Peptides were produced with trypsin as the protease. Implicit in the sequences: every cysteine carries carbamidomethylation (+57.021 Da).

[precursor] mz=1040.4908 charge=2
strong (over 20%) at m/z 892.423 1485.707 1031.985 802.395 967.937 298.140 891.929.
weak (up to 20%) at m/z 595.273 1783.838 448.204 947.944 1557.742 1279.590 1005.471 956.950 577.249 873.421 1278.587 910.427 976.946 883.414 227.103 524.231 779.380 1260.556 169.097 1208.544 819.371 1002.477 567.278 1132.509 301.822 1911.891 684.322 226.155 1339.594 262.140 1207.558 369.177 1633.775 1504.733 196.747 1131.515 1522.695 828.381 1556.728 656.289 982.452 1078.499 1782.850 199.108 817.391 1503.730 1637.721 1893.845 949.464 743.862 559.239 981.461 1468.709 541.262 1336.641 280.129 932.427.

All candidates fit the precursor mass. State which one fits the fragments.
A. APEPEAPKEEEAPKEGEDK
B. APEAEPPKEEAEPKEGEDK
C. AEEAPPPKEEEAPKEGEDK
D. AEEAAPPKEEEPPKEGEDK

A (APEPEAPKEEEAPKEGEDK).

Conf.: firm, 99%
Fragment assignments: 262.14 [y2]; 448.20 [y4]; 577.25 [y5]; 802.40 [y7]; 873.42 [y8]; 1002.48 [y9]; 1131.52 [y10]; 1260.56 [y11]; 1485.71 [y13]; 1556.73 [y14]; 1782.85 [y16]; 891.93 [y16²⁺]; 1911.89 [y17]; 169.10 [b2]; 298.14 [b3]; 524.23 [b5]; 595.27 [b6]; 949.46 [b9]; 1078.50 [b10]; 1207.56 [b11]; 1278.59 [b12]; 1503.73 [b14]; 559.24 [y5-H2O]; 883.41 [y16-NH3²⁺]; 1893.85 [y17-H2O]; 947.94 [y17-NH3²⁺]; 280.13 [b3-H2O]; 932.43 [b9-NH3]; 743.86 [b14-NH3²⁺]; 567.28 [a6]; 1031.99 [p-NH3²⁺]; 199.11 [int(PE-CO)]; 226.16 [int(PK)]; 227.10 [int(PE)]; 541.26 [int(PKEGE)]; 656.29 [int(PKEGED)]; 684.32 [int(PKEEEA)]; 1279.59 [b12+i]; 1504.73 [b14+i]